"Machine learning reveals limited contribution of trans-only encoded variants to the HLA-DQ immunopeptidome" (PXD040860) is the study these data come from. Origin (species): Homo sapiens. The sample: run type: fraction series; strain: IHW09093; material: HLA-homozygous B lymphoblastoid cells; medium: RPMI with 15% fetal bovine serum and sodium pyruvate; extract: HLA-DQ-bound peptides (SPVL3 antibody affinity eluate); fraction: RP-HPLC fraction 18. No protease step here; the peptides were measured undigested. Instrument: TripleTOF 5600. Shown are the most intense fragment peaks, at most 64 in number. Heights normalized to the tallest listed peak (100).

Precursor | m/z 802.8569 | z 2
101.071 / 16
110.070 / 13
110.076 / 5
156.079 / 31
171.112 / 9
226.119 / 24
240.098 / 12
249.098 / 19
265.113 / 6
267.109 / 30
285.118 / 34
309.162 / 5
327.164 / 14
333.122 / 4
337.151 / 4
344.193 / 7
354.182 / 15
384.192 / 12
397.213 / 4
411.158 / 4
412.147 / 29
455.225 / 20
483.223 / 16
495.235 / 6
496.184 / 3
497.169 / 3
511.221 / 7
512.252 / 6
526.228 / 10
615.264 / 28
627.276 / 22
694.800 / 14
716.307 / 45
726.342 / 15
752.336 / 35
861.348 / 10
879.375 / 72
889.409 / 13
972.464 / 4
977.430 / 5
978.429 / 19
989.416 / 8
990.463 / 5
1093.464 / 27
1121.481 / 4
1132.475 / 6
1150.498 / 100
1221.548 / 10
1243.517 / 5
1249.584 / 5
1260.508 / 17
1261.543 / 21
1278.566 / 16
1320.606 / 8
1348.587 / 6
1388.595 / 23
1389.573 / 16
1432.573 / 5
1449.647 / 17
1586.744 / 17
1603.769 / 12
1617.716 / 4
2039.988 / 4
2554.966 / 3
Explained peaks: imm(Q) (101.071) | imm(H) (110.070) | y1 (156.079) | a2 (171.112) | internal-PQ (226.119) | y2-H2O (267.109) | y2 (285.118) | b3-H2O (309.162) | b3 (327.164) | internal-TCQ (333.122) | internal-PQQ (354.182) | y3 (384.192) | b4 (455.225) | b5-NH3 (495.235) | internal-YTCQ (496.184) | b5 (512.252) | internal-PQQGD (526.228) | y5 (615.264) | b6 (627.276) | y12-H2O²⁺ (694.800) | y6 (716.307) | b7 (726.342) | y13²⁺ (752.336) | y7-H2O (861.348) | y7 (879.375) | b8 (889.409) | b9-H2O (972.464) | y8 (978.429) | b9 (990.463) | b10 (1093.464) | y10-H2O (1132.475) | y10 (1150.498) | b11 (1221.548) | y11-H2O (1260.508) | y11-NH3 (1261.543) | y11 (1278.566) | b12 (1320.606) | y12-H2O (1388.595) | y12-NH3 (1389.573) | b13 (1449.647)
Proposed peptide: TPQQGDVYTCQVEH 99%
Mods: none; Precursor mass error: +3.5 ppm; Explained intensity: 80%; Bonds covered: 12 of 13; Protein: HLA class II histocompatibility antigen, DP beta 1 chain (HLA-DPB1, P04440); Residues: 191-204; Measured neutral mass: 1603.699 Da; Residues the ladder does not order: P2-Q3